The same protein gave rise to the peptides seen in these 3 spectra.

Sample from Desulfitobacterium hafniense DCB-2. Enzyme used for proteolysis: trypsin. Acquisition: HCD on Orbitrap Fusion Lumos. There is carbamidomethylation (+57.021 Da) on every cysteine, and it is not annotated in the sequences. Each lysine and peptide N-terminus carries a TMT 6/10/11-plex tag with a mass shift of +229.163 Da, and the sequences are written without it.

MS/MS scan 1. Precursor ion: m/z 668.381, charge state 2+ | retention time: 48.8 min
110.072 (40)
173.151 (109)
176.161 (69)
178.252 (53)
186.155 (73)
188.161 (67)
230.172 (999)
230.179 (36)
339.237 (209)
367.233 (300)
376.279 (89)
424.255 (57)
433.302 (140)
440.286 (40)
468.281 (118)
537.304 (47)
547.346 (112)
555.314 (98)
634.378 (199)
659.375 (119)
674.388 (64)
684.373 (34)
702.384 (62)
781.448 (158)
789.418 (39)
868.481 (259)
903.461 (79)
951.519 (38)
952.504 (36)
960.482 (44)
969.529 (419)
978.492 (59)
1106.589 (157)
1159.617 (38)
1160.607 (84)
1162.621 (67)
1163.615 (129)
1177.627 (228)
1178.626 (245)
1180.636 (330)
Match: HTSFSNGK [firm]
Fragment ions:
y1	376.279
y2	433.302
y3	547.346
y4	634.378
y5	781.448
y6	868.481
y7	969.529
b1	367.233
b2	468.281
b3	555.314
b4	702.384
b5	789.418
b6	903.461
b7	960.482
y7-H2O	951.519
y7-NH3	952.504
b3-H2O	537.304
b4-H2O	684.373
a1	339.237
a2	440.286
a4	674.388
p-H2O++	659.375
immonium H	110.072
whole tag	230.172

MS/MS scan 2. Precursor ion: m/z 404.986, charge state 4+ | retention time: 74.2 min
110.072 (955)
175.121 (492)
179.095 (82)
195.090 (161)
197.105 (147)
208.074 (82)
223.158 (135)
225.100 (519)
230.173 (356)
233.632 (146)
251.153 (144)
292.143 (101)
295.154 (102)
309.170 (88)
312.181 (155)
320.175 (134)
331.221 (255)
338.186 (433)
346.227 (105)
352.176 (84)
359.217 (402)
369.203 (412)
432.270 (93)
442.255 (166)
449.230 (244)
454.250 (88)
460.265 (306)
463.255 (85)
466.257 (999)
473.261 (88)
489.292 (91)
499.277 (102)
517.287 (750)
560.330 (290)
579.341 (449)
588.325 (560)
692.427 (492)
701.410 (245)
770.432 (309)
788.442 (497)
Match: ETGALSHLLPGHR [firm]
Fragment ions:
y1	175.121
y2	312.181
y3	369.203
y4	466.257
y4++	233.632
y5	579.341
y6	692.427
b1	359.217
b2	460.265
b3	517.287
b4	588.325
b5	701.410
b6	788.442
b7++	463.255
y2-NH3	295.154
y3-NH3	352.176
y4-NH3	449.230
b2-H2O	442.255
b3-H2O	499.277
b6-H2O	770.432
b7-H2O++	454.250
a1	331.221
a2	432.270
a3	489.292
a4	560.330
GH internal	195.090
SH-CO internal	197.105
HL-CO internal	223.158
SH internal	225.100
HL internal	251.153
PGH internal	292.143
LSH-H2O internal	320.175
LSH internal	338.186
immonium H	110.072
whole tag	230.173

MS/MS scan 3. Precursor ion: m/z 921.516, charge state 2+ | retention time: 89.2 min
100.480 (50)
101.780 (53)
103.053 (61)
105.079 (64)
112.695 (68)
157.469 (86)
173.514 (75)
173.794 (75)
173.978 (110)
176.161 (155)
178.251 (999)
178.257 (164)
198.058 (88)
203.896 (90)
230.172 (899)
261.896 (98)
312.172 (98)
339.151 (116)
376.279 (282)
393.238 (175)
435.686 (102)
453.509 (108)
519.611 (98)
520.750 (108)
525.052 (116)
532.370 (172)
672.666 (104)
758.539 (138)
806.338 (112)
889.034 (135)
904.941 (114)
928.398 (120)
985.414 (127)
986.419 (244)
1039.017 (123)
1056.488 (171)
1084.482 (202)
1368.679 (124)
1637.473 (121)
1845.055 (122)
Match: YCGTGCGVLIGVK [firm]
Fragment ions:
y1	376.279
y3	532.370
y5	758.539
b1	393.238
b6	928.398
b7	985.414
b8	1084.482
a8	1056.488
whole tag	230.172

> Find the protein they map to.
Nitrate reductase (napA, B8G227).

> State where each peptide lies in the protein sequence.
YCGTGCGVLIGVK (57-69), HTSFSNGK (291-298), ETGALSHLLPGHR (396-408).

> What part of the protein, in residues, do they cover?
34 of its 758 residues (4%).